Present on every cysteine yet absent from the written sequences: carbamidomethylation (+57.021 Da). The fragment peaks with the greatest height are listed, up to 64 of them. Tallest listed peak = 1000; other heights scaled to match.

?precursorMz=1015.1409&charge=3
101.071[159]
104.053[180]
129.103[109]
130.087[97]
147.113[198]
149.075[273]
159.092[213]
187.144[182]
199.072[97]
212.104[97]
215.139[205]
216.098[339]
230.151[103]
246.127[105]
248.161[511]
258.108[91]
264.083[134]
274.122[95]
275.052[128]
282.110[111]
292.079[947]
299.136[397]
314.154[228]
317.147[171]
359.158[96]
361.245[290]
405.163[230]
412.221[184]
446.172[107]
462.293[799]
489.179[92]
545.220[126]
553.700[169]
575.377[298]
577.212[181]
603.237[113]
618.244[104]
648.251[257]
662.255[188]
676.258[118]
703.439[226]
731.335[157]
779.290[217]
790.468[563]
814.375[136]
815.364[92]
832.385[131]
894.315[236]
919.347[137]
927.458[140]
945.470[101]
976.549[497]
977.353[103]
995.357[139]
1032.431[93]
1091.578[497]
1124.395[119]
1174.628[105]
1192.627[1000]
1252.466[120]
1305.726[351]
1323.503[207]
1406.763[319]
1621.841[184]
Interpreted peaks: 1192.627 -> y10, 292.079 -> b2, 462.293 -> y4, 790.468 -> y7, 248.161 -> y2, 976.549 -> y8, 1091.578 -> y9, 299.136 -> internal SQT-H2O, 216.098 -> internal SQ, 1406.763 -> y12, 575.377 -> y5, 361.245 -> y3, 648.251 -> b6, 894.315 -> b8, 405.163 -> b3, 703.439 -> y6, 779.290 -> b7, 159.092 -> immonium W, 1323.503 -> b12, 215.139 -> internal TL, 147.113 -> y1, 1621.841 -> y14, 187.144 -> internal TL-CO, 577.212 -> b5, 104.053 -> immonium M, 317.147 -> internal SQT, 101.071 -> immonium Q, 995.357 -> b9, 264.083 -> a2, 1252.466 -> b11, 129.103 -> y1-H2O, 446.172 -> internal CIGD, 246.127 -> internal CI-CO, 230.151 -> y2-H2O, 977.353 -> b9-H2O, 130.087 -> y1-NH3, 359.158 -> internal TEQ, 274.122 -> internal CI, 258.108 -> internal EQ
Proposed sequence: MCIGDAMDTEQAVSQTLTDWSQITLTK - 0.99
Monoisotopic mass: 3042.3984 Da | Precursor error: +0.8 ppm | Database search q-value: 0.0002

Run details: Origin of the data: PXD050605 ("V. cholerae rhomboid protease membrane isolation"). The sample material stems from Vibrio cholerae O1 biovar El Tor str. N16961. Conditions of this sample: strain: N16961; material: membrane fraction; fraction: gel band 10. Peptides were generated by digestion with trypsin. The mass spectrometer used for acquisition was Orbitrap Fusion Lumos.